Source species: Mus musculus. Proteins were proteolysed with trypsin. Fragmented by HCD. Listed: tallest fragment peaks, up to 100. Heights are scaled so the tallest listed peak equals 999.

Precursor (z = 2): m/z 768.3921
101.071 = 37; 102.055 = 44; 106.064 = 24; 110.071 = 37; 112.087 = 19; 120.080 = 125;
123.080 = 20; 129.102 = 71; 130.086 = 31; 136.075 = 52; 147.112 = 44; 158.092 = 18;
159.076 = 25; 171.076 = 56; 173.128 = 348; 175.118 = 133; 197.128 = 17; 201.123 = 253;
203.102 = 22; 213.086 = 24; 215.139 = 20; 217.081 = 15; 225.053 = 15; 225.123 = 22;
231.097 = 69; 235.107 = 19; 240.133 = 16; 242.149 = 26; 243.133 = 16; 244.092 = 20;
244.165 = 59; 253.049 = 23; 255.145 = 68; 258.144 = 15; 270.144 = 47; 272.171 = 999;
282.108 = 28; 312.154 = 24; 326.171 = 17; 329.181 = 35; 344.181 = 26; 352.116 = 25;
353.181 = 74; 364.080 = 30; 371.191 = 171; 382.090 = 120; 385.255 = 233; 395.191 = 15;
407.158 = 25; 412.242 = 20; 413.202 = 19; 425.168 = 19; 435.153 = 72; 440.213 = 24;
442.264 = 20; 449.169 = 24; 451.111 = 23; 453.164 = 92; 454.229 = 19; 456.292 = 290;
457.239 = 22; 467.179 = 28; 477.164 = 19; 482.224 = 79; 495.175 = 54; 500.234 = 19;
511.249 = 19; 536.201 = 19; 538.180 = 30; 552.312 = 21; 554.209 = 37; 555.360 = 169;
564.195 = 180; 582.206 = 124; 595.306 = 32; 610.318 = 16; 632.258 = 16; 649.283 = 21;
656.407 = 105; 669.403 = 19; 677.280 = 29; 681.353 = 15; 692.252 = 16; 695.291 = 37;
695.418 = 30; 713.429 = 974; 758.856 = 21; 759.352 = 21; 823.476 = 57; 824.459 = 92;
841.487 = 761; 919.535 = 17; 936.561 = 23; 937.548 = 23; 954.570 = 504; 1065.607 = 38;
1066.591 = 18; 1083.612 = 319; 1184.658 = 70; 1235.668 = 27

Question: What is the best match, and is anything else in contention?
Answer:
1. SLC[+47.9847]TELQGTVAIPR (very likely, 90%)

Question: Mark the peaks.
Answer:
immonium Q 101.071
immonium E 102.055
immonium R-17 112.087
y1-17 158.092
int GT 159.076
a2 173.128
y1 175.118
b2 201.123
int TE-28 203.102
int TE-18 213.086
int EL-28 215.139
int C[+47.9847]T-28 225.053
int EL-18 225.123
int TE 231.097
int GTV-18 240.133
int LQ 242.149
int EL 243.133
int C[+47.9847]T 253.049
y2-17 255.145
int GTV 258.144
y2 272.171
int TEL-18 326.171
int GTVA 329.181
int TEL 344.181
b3 352.116
int ELQ-18 353.181
int C[+47.9847]TE-18 364.080
int ELQ 371.191
int C[+47.9847]TE 382.090
y3 385.255
y8-18(2+) 412.242
a4 425.168
b4-18 435.153
b4 453.164
y4 456.292
int LC[+47.9847]TE 495.175
a5 554.209
y5 555.360
b5-18 564.195
b5 582.206
y6 656.407
b6-18 677.280
b6 695.291
y7-18 695.418
y7 713.429
y8-18 823.476
y8-17 824.459
y8 841.487
y9-18 936.561
y9-17 937.548
y9 954.570
y10-18 1065.607
y10-17 1066.591
y10 1083.612
y11 1184.658

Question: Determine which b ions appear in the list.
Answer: b2, b3, b4, b5 and b6.

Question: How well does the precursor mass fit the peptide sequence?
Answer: Expected m/z 768.3903; deviation +2.3 ppm.

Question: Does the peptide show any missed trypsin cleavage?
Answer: No site was missed.

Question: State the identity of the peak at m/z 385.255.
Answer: The ion y3 accounts for m/z 385.255: the last 3 residues (IPR), charge 1+.